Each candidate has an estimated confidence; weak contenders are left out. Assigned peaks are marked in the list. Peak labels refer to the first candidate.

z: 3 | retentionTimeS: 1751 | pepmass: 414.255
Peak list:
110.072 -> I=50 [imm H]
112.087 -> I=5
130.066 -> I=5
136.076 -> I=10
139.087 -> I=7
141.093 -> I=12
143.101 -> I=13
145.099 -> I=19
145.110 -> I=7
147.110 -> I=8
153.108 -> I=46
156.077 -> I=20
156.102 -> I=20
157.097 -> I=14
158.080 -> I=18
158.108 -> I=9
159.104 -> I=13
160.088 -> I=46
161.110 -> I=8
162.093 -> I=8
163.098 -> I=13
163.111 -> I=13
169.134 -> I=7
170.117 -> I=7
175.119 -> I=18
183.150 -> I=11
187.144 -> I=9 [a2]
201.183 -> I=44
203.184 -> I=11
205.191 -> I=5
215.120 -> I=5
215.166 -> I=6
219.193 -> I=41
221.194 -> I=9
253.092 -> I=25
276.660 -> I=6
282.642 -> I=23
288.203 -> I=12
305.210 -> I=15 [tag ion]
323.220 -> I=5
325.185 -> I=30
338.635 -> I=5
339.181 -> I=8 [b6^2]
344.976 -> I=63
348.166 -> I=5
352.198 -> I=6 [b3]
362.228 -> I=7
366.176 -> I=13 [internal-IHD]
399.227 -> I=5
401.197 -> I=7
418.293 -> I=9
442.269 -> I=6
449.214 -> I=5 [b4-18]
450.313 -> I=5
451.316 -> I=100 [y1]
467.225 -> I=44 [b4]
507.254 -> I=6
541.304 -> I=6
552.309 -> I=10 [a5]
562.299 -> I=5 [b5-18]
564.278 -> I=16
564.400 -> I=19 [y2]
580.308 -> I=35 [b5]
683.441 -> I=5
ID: TIHDIPLK(itraq8)
How sure: 0.98
Modifications: an iTRAQ 8-plex tag on K8 | Elemental formula: C50[13C]7H97N14[15N]O15 | Calculated monoisotopic mass: 1239.7494 Da | Explained intensity: 31% | Source protein: Dymeclin (C7M84_020623, A0A3R7LQB3) | Location: 121-128 | Organism: Penaeus vannamei | Measured neutral mass: 1239.743 Da

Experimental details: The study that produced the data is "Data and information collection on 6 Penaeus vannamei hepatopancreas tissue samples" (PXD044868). Sampled organism(s): Penaeus vannamei. Sample conditions: material: hepatopancreas; treatment: white spot syndrome virus infection; time: 12 h post infection. Peptides were generated by digestion with trypsin. Analysis was carried out on Q Exactive HF.